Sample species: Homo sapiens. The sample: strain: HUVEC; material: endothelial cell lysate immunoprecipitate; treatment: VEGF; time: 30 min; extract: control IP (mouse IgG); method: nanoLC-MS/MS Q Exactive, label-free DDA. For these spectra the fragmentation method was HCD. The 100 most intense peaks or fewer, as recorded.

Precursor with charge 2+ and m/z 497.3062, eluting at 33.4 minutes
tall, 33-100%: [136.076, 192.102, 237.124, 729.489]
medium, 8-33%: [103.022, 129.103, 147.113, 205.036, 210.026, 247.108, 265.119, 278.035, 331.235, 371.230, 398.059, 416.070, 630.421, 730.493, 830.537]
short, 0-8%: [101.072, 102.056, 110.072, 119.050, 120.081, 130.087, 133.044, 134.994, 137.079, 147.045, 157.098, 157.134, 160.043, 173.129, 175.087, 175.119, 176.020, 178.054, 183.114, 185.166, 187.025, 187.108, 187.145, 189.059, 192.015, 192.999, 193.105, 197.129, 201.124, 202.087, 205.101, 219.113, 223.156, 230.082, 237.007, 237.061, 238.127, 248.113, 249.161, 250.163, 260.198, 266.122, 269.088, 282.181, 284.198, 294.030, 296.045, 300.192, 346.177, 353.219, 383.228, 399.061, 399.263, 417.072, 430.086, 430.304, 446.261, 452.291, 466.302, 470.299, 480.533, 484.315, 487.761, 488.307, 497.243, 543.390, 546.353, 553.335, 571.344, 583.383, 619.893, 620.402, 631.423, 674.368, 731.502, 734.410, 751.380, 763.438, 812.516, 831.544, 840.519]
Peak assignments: [(129.103, "y1-H2O+"), (130.087, "y1-NH3+"), (136.076, "Imm-Y"), (137.079, "Imm-Y 13C"), (147.113, "y1+"), (173.129, "int TV-CO"), (183.114, "int TV-H2O"), (187.108, "int VS"), (201.124, "int TV"), (237.124, "a2+"), (238.127, "a2+ 13C"), (247.108, "b2-H2O+"), (248.113, "b2-H2O+ 13C"), (260.198, "y2+"), (265.119, "b2+"), (266.122, "b2+ 13C"), (282.181, "int VSL-H2O"), (284.198, "int LVA"), (300.192, "int VSL"), (331.235, "y3+"), (346.177, "b3-H2O+"), (371.230, "int SLVA"), (399.263, "int VSLV"), (430.304, "y4+"), (543.390, "y5+"), (630.421, "y6+"), (631.423, "y6+ 13C"), (729.489, "y7+"), (730.493, "y7+ 13C"), (731.502, "y7+ 13C2"), (734.410, "b7+"), (830.537, "y8+"), (831.544, "y8+ 13C")]
Ranking: {"YTVSLVAIK": "high"}
Modified residues: none
Theoretical neutral mass: 992.5906 Da
Matched intensity: 63%
Cleavages seen: 8 of 8